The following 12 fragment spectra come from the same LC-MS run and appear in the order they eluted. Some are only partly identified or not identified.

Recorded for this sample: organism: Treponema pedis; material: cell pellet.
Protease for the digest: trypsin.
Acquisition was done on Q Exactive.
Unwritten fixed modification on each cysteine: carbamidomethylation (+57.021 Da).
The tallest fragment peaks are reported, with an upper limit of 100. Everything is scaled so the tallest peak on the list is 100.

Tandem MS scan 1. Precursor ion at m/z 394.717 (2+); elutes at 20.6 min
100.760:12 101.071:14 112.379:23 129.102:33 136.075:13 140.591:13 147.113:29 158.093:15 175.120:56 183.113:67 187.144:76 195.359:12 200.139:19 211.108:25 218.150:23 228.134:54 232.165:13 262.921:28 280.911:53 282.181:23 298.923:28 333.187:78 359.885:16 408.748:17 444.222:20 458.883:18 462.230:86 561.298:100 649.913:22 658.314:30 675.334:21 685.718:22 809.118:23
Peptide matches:
- LNVESAR 0.95
Elemental formula: C32H57N11O12
Cleavages seen: 5 of 6
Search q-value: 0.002
Identified fragments: 175.120 -> y1 +R, 333.187 -> y3 +SA, 462.230 -> y4 +E, 561.298 -> y5 +V, 675.334 -> y6 +N, 228.134 -> b2 +LN, 158.093 -> y1-NH3, 444.222 -> y4-H2O, 658.314 -> y6-NH3, 211.108 -> b2-NH3, 200.139 -> a2

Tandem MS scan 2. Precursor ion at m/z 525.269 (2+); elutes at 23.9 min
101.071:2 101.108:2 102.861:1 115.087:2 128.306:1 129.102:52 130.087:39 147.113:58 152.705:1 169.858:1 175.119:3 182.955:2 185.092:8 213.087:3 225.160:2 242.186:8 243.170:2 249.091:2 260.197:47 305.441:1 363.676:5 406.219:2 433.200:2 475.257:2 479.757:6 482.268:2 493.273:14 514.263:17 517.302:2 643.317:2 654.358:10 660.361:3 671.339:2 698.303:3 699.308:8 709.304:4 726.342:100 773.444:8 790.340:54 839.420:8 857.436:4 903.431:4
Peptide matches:
- M(ox)EIREDLK 0.70
- other 0.30
Identified fragments: 147.113 -> y1 +K, 260.197 -> y2 +L, 660.361 -> y5 +RED, 773.444 -> y6 +I, 790.340 -> b6, 903.431 -> b7 +L, 129.102 -> y1-H2O, 130.087 -> y1-NH3, 242.186 -> y2-H2O, 243.170 -> y2-NH3, 213.087 -> b2-CH4SO, 726.342 -> b6-CH4SO, 839.420 -> b7-CH4SO, 249.091 -> a2, 493.273 -> precursor-CH4SO 2+, 514.263 -> internal IRED, 101.108 -> immonium K

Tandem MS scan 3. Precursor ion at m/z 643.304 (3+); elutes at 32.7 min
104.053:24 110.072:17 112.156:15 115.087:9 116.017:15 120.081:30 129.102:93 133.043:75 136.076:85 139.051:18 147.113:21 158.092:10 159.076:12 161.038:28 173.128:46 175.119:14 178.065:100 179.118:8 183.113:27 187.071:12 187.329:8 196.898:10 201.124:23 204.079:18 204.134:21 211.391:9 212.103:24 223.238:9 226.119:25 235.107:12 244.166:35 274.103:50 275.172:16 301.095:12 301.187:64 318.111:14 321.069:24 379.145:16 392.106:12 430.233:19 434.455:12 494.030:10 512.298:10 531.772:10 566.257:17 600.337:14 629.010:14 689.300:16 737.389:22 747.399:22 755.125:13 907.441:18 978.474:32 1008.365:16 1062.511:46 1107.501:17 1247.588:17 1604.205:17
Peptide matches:
- ISADMYANPNNPEHVAGK 0.90
Elemental formula: C82H126N24O28S
Cleavages seen: 6 of 17
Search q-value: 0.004
Identified fragments: 147.113 -> y1 +K, 204.134 -> y2 +G, 275.172 -> y3 +A, 737.389 -> y7, 531.772 -> y10 2+ +PNN, 201.124 -> b2 +IS, 129.102 -> y1-H2O, 183.113 -> b2-H2O, 173.128 -> a2, 244.166 -> a3, 274.103 -> internal SAD, 318.111 -> internal ADM, 689.300 -> internal PNNPEH, 104.053 -> immonium M, 110.072 -> immonium H, 136.076 -> immonium Y
Likely also present: CCAADDKEACFAVEGPK [z=3] - 301.187 -> y3, 321.069 -> b2, 392.106 -> b3, 600.337 -> y6, 747.399 -> y7, 907.441 -> y8, 978.474 -> y9

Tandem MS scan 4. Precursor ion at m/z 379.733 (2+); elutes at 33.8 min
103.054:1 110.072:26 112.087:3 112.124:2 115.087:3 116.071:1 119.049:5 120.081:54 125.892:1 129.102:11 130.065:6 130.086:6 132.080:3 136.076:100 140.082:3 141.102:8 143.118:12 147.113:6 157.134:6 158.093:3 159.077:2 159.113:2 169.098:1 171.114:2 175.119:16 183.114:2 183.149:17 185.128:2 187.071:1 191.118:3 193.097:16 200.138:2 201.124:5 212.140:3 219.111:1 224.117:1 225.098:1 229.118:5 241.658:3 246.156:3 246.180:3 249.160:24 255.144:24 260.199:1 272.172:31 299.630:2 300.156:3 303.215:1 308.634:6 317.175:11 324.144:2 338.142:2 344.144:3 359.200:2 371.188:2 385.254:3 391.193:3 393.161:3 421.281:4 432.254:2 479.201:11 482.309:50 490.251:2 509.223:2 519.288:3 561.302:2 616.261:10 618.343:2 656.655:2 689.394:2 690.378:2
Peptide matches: no reliable match

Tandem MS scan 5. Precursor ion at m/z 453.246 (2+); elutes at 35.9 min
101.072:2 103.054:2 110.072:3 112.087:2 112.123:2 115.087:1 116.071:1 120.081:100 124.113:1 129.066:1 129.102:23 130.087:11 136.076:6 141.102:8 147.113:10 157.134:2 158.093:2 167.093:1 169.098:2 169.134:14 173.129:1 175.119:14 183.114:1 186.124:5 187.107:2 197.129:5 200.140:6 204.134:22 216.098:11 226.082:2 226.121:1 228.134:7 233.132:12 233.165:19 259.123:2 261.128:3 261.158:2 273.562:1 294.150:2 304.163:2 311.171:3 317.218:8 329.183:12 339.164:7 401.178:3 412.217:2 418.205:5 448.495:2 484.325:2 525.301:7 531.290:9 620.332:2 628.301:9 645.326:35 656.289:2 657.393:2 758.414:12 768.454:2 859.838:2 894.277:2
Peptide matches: unassigned

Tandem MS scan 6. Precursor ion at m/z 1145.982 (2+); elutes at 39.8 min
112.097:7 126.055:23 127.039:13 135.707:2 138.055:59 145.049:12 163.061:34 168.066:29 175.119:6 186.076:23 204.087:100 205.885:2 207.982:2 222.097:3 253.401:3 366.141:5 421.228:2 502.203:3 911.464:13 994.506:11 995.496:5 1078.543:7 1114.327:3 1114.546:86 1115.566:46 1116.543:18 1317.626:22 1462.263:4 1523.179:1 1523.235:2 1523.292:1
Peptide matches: none found

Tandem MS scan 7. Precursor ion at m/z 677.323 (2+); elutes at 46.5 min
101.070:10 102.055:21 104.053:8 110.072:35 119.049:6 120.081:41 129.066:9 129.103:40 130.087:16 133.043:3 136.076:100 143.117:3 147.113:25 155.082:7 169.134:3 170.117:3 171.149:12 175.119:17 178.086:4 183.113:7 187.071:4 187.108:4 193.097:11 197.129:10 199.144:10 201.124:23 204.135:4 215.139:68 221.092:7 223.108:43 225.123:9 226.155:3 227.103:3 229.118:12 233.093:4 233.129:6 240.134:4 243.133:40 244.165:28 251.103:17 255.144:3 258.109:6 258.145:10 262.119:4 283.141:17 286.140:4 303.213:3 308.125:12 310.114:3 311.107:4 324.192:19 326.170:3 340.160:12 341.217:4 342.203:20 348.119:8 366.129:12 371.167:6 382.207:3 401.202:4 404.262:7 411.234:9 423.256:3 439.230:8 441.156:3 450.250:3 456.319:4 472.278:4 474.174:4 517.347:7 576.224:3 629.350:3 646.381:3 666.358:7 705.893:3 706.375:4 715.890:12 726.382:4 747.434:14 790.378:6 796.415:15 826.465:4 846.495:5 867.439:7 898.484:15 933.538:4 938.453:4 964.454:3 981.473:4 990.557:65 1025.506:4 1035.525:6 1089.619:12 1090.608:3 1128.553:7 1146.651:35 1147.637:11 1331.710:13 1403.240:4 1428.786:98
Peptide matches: none found
Seems to contain ions of: EIVVYPGQGVGSVTEITKR [z=3] - 175.119 -> y1, 243.133 -> b2, 303.213 -> y2, 342.203 -> b3, 404.262 -> y3, 517.347 -> y4, 747.434 -> y6, 933.538 -> y8, 990.557 -> y9, 1089.619 -> y10, 1146.651 -> y11, 1428.786 -> y14

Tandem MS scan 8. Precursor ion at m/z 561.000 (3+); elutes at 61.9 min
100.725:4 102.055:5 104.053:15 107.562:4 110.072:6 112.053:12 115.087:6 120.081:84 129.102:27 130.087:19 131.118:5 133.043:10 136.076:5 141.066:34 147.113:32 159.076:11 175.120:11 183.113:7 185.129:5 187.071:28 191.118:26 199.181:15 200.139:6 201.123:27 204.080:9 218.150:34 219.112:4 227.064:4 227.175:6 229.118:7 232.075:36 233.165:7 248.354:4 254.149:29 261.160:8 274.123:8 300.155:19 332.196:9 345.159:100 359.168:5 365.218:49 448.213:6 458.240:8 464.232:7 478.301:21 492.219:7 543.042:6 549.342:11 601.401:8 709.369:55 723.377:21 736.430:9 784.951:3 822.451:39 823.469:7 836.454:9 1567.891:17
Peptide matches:
- KFTLKQIFVPNFAK 0.60
- other 0.40
Identified fragments: 147.113 -> y1 +K, 218.150 -> y2 +A, 365.218 -> y3 +F, 183.113 -> y3 2+, 822.451 -> y7, 129.102 -> y1-H2O, 130.087 -> y1-NH3, 200.139 -> y2-H2O, 201.123 -> y2-NH3, 458.240 -> internal FVPN, 120.081 -> immonium F
Likely also present: ADILCALFAK [z=2] - 187.071 -> b2, 300.155 -> b3, 478.301 -> y4, 549.342 -> y5, 709.369 -> y6

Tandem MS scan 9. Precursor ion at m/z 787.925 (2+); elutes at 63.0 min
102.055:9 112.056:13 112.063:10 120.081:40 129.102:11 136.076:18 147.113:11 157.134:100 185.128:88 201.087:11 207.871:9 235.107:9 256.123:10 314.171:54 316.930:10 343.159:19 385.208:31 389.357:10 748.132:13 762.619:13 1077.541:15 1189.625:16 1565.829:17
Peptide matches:
- ALEAIDNLFEAQIK 0.90
Elemental formula: C71H115N17O23
Cleavages seen: 4 of 13
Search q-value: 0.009
Identified fragments: 147.113 -> y1 +K, 185.128 -> b2 +AL, 314.171 -> b3 +E, 385.208 -> b4 +A, 129.102 -> y1-H2O, 157.134 -> a2, 201.087 -> internal EA, 343.159 -> internal IDN, 102.055 -> immonium E, 120.081 -> immonium F

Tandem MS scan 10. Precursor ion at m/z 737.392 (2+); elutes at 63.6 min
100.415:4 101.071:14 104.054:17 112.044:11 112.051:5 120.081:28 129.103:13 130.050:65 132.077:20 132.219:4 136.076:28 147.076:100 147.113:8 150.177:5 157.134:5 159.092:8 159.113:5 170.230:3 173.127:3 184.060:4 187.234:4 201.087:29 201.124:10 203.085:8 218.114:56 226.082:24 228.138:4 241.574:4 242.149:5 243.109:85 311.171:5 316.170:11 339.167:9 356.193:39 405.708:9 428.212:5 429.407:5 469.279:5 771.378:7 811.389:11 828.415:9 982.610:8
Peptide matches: unassigned

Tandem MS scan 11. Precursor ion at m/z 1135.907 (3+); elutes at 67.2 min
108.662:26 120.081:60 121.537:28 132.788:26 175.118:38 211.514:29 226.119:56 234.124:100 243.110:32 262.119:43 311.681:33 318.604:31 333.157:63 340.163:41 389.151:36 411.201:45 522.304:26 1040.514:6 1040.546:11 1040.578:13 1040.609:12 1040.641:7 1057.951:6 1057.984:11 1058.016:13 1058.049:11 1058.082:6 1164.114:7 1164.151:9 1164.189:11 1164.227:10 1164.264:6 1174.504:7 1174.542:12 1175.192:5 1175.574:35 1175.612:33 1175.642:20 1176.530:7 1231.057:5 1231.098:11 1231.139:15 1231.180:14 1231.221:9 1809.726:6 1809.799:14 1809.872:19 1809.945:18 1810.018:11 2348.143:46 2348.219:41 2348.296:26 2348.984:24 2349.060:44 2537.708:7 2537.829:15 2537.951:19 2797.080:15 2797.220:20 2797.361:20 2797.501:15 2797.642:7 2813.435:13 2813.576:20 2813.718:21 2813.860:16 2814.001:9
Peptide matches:
- NFAEQQNIIPQNAQAAESFQHQLLYLSFR 0.90
Elemental formula: C153H229N43O46
Cleavages seen: 6 of 28
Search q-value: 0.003
Identified fragments: 175.118 -> y1 +R, 522.304 -> y4 +LSF, 1809.945 -> y15, 1231.139 -> y21 2+, 262.119 -> b2 +NF, 333.157 -> b3 +A, 1040.514 -> b9-H2O, 234.124 -> a2, 340.163 -> internal PQN, 411.201 -> internal PQNA, 120.081 -> immonium F

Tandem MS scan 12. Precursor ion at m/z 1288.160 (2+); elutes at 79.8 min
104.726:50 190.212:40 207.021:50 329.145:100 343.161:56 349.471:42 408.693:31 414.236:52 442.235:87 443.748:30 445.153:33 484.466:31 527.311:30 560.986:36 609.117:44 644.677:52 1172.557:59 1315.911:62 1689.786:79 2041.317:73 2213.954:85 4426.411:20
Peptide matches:
- IDNVILFAPSSFVFQGLDYSSQK 0.60
- other 0.40
Identified fragments: 1172.557 -> y10, 1689.786 -> y15, 343.161 -> b3 +IDN, 442.235 -> b4 +V, 414.236 -> a4, 329.145 -> internal DNV